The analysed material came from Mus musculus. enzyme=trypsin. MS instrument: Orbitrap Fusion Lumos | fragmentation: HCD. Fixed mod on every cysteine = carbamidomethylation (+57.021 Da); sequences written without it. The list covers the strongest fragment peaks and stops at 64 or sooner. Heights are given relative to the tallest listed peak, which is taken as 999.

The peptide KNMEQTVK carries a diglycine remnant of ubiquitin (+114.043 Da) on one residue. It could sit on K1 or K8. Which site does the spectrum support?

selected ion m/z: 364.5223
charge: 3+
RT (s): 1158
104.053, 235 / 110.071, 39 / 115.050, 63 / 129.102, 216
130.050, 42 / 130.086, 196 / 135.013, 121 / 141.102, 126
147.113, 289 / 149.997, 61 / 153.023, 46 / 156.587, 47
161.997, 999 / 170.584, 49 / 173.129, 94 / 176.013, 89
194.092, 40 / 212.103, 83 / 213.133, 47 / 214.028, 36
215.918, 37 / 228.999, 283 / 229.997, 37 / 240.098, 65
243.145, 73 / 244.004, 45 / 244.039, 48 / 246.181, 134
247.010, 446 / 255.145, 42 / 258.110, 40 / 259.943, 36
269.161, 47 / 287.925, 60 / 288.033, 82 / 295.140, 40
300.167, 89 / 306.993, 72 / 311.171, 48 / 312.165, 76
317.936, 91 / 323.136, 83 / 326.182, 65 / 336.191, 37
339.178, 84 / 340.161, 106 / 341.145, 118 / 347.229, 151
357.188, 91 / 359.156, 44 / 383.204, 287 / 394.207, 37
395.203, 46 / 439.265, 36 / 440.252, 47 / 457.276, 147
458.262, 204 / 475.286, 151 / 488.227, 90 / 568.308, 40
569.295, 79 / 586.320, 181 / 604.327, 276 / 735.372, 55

Answer: K1 (K[GG]NMEQTVK). Evidence: y1 at 147.113, y4 at 475.286 and y5 at 604.327. Fits K1. Does not fit K8.

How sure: secure
Ions assigned: immonium M = 104.053, y1-H2O = 129.102, y1-NH3 = 130.086, y1 = 147.113, b2-NH3++ = 170.584, y2 = 246.181, b2-H2O = 339.178, b2-NH3 = 340.161, int(EQT-H2O) = 341.145, y3 = 347.229, b2 = 357.188, int(EQT) = 359.156, y4-H2O = 457.276, y4-NH3 = 458.262, y4 = 475.286, b3 = 488.227, y5-H2O = 586.320, y5 = 604.327, y6 = 735.372